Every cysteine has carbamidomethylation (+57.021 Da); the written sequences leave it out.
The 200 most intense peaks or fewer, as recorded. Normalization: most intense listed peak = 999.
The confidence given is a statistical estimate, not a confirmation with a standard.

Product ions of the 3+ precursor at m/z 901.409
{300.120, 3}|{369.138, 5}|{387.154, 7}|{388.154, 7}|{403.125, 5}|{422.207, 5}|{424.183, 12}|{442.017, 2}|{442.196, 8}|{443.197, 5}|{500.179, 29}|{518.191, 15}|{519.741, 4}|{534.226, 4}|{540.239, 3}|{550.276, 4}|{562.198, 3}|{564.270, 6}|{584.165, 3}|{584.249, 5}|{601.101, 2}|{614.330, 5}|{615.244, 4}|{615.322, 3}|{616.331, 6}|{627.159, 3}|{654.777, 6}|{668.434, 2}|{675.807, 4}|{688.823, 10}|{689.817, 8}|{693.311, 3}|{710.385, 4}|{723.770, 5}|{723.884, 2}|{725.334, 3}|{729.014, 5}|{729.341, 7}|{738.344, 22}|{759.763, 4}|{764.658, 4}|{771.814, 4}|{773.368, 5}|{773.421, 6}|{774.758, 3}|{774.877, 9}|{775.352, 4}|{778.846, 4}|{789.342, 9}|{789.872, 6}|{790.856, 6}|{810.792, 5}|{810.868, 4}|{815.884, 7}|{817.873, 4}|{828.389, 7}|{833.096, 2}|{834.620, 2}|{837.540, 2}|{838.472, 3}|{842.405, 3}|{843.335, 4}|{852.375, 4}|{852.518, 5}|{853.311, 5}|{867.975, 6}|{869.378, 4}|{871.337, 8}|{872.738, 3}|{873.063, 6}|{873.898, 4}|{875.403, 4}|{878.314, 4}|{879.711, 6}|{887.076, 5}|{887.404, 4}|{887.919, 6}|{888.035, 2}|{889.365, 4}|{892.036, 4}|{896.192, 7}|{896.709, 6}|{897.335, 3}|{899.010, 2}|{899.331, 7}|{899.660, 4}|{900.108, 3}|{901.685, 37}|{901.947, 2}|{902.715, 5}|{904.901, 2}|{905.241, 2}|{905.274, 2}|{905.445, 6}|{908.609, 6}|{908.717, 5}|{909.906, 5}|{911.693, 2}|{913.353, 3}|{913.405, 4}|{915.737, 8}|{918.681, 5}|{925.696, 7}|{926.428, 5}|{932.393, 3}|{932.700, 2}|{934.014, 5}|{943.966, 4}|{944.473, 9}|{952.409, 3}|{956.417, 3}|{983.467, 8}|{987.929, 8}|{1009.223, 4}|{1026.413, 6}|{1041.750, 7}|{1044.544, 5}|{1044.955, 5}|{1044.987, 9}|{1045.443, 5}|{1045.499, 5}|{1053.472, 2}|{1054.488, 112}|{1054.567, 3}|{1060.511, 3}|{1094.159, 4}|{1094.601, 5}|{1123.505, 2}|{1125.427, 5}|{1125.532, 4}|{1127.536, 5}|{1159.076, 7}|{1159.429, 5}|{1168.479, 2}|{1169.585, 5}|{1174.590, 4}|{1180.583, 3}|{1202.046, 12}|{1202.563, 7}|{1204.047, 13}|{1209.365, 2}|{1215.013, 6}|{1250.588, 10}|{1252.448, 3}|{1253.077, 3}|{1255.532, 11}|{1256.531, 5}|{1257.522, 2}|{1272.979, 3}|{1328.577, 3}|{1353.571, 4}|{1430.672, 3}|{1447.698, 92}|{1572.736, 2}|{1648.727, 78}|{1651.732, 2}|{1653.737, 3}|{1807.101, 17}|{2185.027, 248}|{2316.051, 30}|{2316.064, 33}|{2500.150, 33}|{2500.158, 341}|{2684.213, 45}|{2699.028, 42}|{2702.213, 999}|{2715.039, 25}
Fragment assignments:
y5: 614.330
y7: 842.405
y9: 1054.488
y10: 1125.532
y13: 1447.698
y14 2+: 774.877
y20: 2185.027
y21: 2316.064
y22 2+: 1202.046
y23: 2500.150
y23 2+: 1250.588
b3: 300.120
b4: 387.154
b5: 518.191
b6: 615.244
b10 2+: 534.226
b12: 1255.532
b15 2+: 789.342
b16: 1648.727
b19 2+: 987.929
b20 2+: 1044.955
b23 2+: 1215.013
y13-NH3: 1430.672
b4-H2O: 369.138
b5-H2O: 500.179
prec: 2702.213
b12 13C: 1256.531
Possible identities:
1. SDPSMPSDLHSTPPQAPDNNPENVR, 90%
Chemical formula: C111H172N34O43S; Calculated mass: 2701.2038 Da; Matched intensity: 60%; Cleavages seen: 14 of 24; Observed mass: 2701.205 Da; Residues whose order the peaks leave open: S1-D2, S7-H10, P13-Q15, P17-D18, P21-N23, V24-R25

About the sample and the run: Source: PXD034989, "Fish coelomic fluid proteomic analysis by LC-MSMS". Sample details: organism: Oncorhynchus mykiss. Enzymatic digestion was performed using trypsin. These spectra were measured on timsTOF Pro.